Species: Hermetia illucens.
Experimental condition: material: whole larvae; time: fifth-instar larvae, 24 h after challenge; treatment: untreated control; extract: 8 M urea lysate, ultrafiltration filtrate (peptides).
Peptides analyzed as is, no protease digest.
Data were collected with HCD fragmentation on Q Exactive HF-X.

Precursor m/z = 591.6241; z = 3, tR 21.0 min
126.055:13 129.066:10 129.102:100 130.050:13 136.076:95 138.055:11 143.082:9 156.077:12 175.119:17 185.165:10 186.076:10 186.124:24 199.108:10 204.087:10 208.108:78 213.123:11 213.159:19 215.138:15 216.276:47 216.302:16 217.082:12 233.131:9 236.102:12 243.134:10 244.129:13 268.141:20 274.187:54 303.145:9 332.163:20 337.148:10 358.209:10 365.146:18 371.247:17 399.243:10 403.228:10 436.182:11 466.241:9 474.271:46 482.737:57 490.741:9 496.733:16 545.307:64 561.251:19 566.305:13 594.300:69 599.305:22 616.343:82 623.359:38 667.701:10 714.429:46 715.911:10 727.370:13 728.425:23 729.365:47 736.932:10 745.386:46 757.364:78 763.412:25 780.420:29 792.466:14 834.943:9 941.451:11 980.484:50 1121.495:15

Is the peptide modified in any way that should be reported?
Yes. On the peptide: cyclisation to pyroglutamate on the N-terminus.

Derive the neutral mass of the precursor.
First m/z − 1.00728, then × 3: 1771.850 Da.

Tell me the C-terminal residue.
It is arginine (R).

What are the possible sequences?
(pyro)-QRPTQYSSPEAAAEVR (very high, 99%)

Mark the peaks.
175.119 is y1 +R, 274.187 is y2 +V, 403.228 is y3 +E, 474.271 is y4 +A, 545.307 is y5 +A, 616.343 is y6 +A, 745.386 is y7 +E, 268.141 is b2 +(pyro)-QR, 466.241 is b4 +PT, 594.300 is b5 +Q, 757.364 is b6 +Y, 727.370 is y7-H2O, 566.305 is a5, 729.365 is a6, 136.076 is immonium Y

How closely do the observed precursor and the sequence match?
Using the theoretical m/z of 591.6236, one obtains an error of +0.9 ppm.